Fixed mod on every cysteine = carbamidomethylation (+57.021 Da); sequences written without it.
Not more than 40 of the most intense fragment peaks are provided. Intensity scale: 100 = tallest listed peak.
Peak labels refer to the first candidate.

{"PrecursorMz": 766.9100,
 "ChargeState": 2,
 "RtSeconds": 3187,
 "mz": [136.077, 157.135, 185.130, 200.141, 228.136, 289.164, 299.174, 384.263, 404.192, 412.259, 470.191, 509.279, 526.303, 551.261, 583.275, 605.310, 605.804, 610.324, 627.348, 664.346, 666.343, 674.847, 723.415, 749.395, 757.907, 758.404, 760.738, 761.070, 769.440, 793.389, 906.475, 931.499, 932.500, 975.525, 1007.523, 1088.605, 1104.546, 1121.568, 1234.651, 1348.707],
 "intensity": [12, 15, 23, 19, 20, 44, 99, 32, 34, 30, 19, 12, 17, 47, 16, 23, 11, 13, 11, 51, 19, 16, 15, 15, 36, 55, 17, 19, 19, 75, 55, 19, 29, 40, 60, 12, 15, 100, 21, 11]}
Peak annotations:
- 289.164: y2 +NR
- 404.192: y3 +D
- 551.261: y4 +F
- 664.346: y5 +L
- 793.389: y6 +E
- 906.475: y7 +L
- 1007.523: y8 +T
- 1121.568: y9 +N
- 1234.651: y10 +L
- 1348.707: y11 +N
- 674.847: y11^2+
- 185.130: b2 +LA
- 299.174: b3 +N
- 412.259: b4 +L
- 526.303: b5 +N
- 627.348: b6 +T
- 1104.546: y9-NH3
- 666.343: y11-NH3^2+
- 509.279: b5-NH3
- 610.324: b6-NH3
- 723.415: b7-NH3
- 157.135: a2
- 384.263: a4
- 757.907: p-H2O^2+
- 758.404: p-NH3^2+
- 200.141: int NL-CO
- 228.136: int NL
Suggested sequence: LANLNTLELFDNR 0.99
Chemical formula: C67H109N19O22
Theoretical neutral mass: 1531.7995 Da
Precursor mass error: +3.9 ppm
Bonds covered: 10 of 12
Protein match: Leucine-rich repeat-containing protein 4C (LRRC4C, Q9HCJ2)
Taxon: Homo sapiens
Observed mass: 1531.805 Da

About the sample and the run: The biological source of the sample is Homo sapiens. Ions fragmented via HCD.